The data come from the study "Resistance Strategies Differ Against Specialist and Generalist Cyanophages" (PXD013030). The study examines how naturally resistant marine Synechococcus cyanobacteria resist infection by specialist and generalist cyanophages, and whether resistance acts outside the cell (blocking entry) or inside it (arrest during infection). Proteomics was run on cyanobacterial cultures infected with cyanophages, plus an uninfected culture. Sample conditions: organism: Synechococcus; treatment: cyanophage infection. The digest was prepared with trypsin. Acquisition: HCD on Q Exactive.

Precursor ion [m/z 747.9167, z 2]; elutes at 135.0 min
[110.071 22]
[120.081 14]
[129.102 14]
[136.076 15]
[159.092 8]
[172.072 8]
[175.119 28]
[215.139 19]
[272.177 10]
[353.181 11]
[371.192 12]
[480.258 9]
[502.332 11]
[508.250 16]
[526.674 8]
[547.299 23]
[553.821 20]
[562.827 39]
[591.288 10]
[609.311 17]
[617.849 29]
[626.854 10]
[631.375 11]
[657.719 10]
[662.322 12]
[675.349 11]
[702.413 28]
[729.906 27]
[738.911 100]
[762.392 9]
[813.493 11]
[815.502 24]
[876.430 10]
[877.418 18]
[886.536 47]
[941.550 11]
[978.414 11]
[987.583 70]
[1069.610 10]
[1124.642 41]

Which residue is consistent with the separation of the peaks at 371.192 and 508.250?
Taking the difference yields 137.058, in agreement with histidine (H), residue mass 137.059.

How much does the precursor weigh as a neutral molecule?
It comes to 1493.819 Da, via (m/z − 1.00728) × 2.

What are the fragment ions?
y1 +R 175.119 | y4 +TLL 502.332 | y5 +E 631.375 | y6 +A 702.413 | y7 +L 815.502 | y8 +A 886.536 | y9 +T 987.583 | y10 +H 1124.642 | y10++ 562.827 | y11++ +Q 626.854 | b3 +EIQ 371.192 | b4 +H 508.250 | y10-H2O++ 553.821 | y11-H2O++ 617.849 | b3-H2O 353.181 | b5-H2O 591.288 | b6-H2O 662.322 | a2 215.139 | a4 480.258 | parent-H2O++ 738.911 | imm H 110.071

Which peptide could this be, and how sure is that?
EIQHTALAETLLR
Est. probability: 99%

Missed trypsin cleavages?
Missed sites: 0.